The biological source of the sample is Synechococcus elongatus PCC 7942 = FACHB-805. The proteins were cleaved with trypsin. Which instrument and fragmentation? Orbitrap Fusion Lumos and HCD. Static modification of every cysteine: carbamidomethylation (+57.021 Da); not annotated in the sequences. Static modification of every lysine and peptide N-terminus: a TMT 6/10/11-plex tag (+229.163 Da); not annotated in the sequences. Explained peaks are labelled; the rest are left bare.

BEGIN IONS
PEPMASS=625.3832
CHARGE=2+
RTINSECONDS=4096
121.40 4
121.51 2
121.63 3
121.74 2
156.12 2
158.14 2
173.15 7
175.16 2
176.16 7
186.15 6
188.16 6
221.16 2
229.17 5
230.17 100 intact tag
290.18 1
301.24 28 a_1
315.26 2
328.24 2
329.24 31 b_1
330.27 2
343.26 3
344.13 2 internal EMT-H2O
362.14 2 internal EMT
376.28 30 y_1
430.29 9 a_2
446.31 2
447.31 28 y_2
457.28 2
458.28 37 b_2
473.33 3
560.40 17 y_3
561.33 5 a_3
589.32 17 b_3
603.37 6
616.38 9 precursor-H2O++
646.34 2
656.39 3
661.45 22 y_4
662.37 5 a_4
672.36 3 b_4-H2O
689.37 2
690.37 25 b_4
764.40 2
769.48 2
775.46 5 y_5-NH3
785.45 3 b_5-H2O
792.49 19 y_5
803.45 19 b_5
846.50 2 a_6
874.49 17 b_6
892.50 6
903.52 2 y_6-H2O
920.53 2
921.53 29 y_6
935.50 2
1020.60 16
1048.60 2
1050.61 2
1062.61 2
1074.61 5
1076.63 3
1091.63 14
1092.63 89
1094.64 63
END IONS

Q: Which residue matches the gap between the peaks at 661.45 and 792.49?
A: Gap 131.04: methionine (M), residue mass 131.04.

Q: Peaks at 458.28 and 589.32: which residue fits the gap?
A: A residue mass of 131.04, that of methionine (M), matches the observed gap of 131.04.

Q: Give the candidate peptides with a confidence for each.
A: VEMTLAK
Confidence: confident, 99%

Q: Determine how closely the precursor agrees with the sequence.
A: The calculated value is m/z 625.3831, and the resulting error is +0.1 ppm.

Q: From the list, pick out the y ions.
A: y1, y2, y3, y4, y5 and y6.

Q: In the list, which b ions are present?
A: b1, b2, b3, b4, b5 and b6.